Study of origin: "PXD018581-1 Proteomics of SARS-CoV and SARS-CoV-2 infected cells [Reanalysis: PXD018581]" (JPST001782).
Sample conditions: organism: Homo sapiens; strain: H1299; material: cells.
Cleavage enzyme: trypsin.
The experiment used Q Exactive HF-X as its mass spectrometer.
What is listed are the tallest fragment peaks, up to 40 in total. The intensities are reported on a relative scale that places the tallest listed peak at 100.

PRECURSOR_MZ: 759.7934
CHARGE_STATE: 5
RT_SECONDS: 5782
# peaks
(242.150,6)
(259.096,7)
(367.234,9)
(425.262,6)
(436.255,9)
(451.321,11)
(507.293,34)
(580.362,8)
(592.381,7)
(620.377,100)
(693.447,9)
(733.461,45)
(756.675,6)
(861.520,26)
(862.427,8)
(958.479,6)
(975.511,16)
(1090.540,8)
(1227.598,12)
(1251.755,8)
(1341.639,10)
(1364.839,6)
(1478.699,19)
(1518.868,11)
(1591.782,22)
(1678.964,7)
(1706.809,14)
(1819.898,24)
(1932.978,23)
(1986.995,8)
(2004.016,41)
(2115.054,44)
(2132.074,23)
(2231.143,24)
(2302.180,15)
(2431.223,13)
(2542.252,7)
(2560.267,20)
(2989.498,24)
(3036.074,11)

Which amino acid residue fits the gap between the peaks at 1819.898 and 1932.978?
Taking the difference yields 113.080, in agreement with leucine or isoleucine (L/I), residue mass 113.084.

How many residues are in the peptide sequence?
Residues: 31.

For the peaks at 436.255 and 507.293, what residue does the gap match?
That is a gap of 71.038, so it matches alanine (A) (residue mass 71.037).

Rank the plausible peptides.
(tmtpro)-MALIQMGSVEEAVQALIDLHNHDLGENHHLR
How sure: very strong
Other possibilities: -

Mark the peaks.
ion	m/z
b3	620.38
b4	733.46
y18-NH3	2115.05
y17	2004.02
b2	507.29
b5	861.52
y19	2231.14
y15	1819.90
y18	2132.07
y16	1932.98
y13	1591.78
y22	2560.27
y12	1478.70
y8	975.51
y20	2302.18
y14	1706.81
y21	2431.22
y10	1227.60
y11	1341.64
b1	436.26
y7	862.43
y9	1090.54
y17-NH3	1987.00
y22-H2O	2542.25
a3	592.38
IQ internal	242.15
y3	425.26
y8-NH3	958.48

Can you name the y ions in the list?
y3, y7, y8, y9, y10, y11, y12, y13, y14, y15, y16, y17, y18, y19, y20, y21 and y22.

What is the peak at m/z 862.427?
The peak at m/z 862.427 is assigned to y7, which represents the last 7 residues (GENHHLR), charge 1+.

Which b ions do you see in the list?
b1, b2, b3, b4 and b5.

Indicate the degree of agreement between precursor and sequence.
The m/z should be 759.7936 in theory, so the error is -0.3 ppm.